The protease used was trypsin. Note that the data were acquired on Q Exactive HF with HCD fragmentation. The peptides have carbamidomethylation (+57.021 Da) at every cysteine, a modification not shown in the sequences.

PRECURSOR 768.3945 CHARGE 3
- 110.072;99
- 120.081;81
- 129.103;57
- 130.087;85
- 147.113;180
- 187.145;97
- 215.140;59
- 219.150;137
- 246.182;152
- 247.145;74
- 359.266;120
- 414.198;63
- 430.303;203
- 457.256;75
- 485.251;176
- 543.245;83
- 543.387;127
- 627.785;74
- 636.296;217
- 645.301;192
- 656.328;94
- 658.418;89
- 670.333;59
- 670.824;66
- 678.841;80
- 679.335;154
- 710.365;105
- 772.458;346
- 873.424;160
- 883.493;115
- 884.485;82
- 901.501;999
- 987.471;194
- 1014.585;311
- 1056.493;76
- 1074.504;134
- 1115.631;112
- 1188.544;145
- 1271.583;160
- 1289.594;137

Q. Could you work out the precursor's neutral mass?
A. 2302.162 Da, calculated as (m/z − 1.00728) × 3.

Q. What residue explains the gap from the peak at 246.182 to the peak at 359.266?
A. Peak-to-peak difference 113.084; matches leucine or isoleucine (L/I), residue mass 113.084.

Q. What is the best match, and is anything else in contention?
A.
#1 VFTHPQYNSNTIENDIALVK (99%)

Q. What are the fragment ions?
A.
110.07	imm(H)
120.08	imm(F)
129.10	y1-H2O
130.09	y1-NH3
147.11	y1
187.15	internal TI-CO
215.14	internal TI
219.15	a2
246.18	y2
247.15	b2
359.27	y3
414.20	internal NDIA
430.30	y4
457.26	a4
485.25	b4
543.39	y5
636.30	b11-H2O^2
645.30	b11^2
658.42	y6
710.37	b6
772.46	y7
873.42	b7
883.49	y8-H2O
901.50	y8
987.47	b8
1014.59	y9
1056.49	b9-H2O
1074.50	b9
1115.63	y10
1188.54	b10
1271.58	b11-H2O
1289.59	b11

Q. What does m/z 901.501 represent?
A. m/z 901.501 = y8; the last 8 residues (ENDIALVK), charge 1+.